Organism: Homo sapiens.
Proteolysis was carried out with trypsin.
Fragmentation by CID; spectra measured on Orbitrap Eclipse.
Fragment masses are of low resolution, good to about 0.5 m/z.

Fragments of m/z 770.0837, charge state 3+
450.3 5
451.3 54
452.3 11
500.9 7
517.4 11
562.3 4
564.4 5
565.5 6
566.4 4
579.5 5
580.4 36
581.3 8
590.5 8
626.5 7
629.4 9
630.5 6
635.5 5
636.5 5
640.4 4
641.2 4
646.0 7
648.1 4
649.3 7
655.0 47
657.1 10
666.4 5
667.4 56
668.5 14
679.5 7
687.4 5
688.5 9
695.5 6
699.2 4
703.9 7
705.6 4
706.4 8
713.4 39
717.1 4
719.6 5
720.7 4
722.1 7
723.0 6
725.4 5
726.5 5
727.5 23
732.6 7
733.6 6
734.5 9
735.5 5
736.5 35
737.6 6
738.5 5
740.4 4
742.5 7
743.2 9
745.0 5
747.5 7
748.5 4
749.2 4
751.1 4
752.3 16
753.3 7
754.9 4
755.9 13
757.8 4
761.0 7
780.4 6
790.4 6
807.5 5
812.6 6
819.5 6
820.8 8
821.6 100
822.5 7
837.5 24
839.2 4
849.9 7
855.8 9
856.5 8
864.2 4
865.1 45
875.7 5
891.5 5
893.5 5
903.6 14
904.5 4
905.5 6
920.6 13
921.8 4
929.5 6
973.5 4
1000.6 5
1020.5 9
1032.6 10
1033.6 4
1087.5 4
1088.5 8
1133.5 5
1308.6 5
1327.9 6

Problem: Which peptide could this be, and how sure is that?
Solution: [+304.2071]-IVSWLEM[+15.9949]EYGLSEK[+304.2071], firm, 99%

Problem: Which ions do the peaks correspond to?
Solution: y1 at 451.3 | y1 iso1 at 452.3 | b2 at 517.4 | y2-H2O at 562.3 | y2 at 580.4 | b8 2+ at 655.0 | y3 at 667.4 | y3 iso1 at 668.5 | b9-H2O 2+ at 727.5 | b9 2+ at 736.5 | b10-H2O 2+ at 755.9 | y4 at 780.4 | b4 at 790.4 | y5-H2O at 819.5 | b11 2+ at 821.6 | y5 at 837.5 | b12-H2O 2+ at 855.8 | b12 2+ at 865.1 | b5 at 903.6 | b5 iso1 at 904.5 | b13-H2O 2+ at 920.6 | y6 at 1000.6 | b6 at 1032.6 | b6 iso1 at 1033.6 | b8 at 1308.6